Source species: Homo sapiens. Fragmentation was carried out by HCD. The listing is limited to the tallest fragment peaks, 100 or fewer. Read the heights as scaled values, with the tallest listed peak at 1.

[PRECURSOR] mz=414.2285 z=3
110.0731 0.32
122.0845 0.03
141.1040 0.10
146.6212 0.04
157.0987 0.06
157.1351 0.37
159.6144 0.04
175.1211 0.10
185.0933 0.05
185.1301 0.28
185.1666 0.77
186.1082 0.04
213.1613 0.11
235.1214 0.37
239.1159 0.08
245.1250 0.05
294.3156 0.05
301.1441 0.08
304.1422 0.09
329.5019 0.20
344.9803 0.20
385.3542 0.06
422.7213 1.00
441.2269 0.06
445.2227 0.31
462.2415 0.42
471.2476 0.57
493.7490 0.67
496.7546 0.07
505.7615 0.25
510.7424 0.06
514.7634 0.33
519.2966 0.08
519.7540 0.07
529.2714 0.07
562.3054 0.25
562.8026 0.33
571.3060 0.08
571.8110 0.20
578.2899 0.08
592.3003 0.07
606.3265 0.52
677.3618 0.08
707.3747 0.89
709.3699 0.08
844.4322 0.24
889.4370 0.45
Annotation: y1 175.12, y5 519.30, y6 606.33, y7 707.37, y8 844.43, y8^2 422.72, y9^2 471.25, y10^2 514.76, y11^2 571.31, b2 213.16, y2-NH3 245.13, y9-H2O^2 462.24, y10-H2O^2 505.76, y11-H2O^2 562.31, a2 185.17, internal SP-CO 157.10, internal SP 185.09, internal PH 235.12, internal HT 239.12, immonium H 110.07, y11-H2O^2 isotope 562.80
Top hit: VLSPHTSGSISR (0.99)
Modifications: none
Molecular formula: C52H89N17O18
Precursor error: +5.2 ppm
Share of listed intensity explained: 64%
Protein's organism: Homo sapiens
Neutral mass: 1239.664 Da